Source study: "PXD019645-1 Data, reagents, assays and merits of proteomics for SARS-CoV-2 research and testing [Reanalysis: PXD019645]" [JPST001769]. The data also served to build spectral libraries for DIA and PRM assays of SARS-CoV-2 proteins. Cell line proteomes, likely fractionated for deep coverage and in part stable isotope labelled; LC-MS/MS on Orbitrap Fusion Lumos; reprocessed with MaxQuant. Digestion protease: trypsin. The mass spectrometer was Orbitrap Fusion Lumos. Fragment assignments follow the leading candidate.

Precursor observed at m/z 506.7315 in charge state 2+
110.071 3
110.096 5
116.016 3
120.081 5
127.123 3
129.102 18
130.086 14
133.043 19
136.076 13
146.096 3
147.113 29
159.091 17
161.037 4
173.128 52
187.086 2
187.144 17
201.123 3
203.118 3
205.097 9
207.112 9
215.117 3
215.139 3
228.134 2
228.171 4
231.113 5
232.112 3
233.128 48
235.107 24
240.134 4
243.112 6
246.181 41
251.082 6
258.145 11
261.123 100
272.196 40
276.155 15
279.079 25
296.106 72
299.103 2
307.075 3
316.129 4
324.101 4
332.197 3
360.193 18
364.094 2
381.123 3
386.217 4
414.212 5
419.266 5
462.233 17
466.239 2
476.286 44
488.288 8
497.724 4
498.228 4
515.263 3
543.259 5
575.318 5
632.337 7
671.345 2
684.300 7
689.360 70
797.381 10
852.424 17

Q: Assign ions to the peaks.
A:
129.102,y1-H2O
130.086,y1-NH3
133.043,a1
136.076,imm. Y
147.113,y1
159.091,imm. W
228.134,internal GGL
258.145,y2-H2O
276.155,y2
296.106,a2
324.101,b2
381.123,b3
414.212,internal GGLW
462.233,y3
497.724,parent-H2O^2
498.228,parent-H2O^2+i
575.318,y4
632.337,y5
671.345,y6-H2O
689.360,y6
852.424,y7

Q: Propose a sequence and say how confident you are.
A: C(cam)YGGLWEK (firm, 99%)

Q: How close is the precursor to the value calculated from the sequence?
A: Compared with the calculated m/z (506.7315), the error amounts to 0.0 ppm.

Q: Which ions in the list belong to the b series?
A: b2 and b3.

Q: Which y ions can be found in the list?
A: y1, y2, y3, y4, y5, y6 and y7.

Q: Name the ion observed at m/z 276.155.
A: Ion y2 is the peak at m/z 276.155: the last 2 residues (EK), charge 1+.